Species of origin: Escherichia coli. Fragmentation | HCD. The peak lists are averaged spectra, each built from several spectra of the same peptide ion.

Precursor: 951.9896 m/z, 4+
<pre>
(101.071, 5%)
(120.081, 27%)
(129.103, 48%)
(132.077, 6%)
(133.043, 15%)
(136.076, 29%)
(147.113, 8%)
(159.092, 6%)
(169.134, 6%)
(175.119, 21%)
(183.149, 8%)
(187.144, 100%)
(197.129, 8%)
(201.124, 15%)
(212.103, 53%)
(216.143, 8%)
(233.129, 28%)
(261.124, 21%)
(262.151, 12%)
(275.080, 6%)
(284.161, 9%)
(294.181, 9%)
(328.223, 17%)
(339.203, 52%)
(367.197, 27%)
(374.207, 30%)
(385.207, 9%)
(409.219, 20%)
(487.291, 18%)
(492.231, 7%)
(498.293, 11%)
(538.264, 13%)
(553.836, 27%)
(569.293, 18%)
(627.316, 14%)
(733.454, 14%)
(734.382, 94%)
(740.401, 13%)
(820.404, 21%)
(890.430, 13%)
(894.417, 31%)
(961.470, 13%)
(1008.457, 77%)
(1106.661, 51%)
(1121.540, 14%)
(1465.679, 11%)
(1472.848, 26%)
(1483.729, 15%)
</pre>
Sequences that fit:
1) TIISTPNLPLTAADLYDLADKLENTLNC(+57.02)PVEFSR [90%]
PTMs: carbamidomethylation on C28; Chemical formula: C168H270N42O56S; Calculated monoisotopic mass: 3803.9292 Da; Bonds covered: 10 of 33; Organism: Escherichia coli
Fragment ions: 120.081 (imm F) | 133.043 (imm C(cam)) | 136.076 (imm Y) | 175.119 (y1) | 187.144 (a2) | 197.129 (b2-H2O) | 201.124 (internal-IS) | 212.103 (internal-PN) | 261.124 (y4-NH3++) | 262.151 (y2) | 275.080 (internal-NC(+57.02)) | 328.223 (b3) | 409.219 (y3) | 498.293 (b5-H2O) | 538.264 (y4) | 569.293 (internal-PLTAAD) | 734.382 (y6) | 894.417 (y7) | 1008.457 (y8) | 1121.540 (y9) | 1465.679 (y12)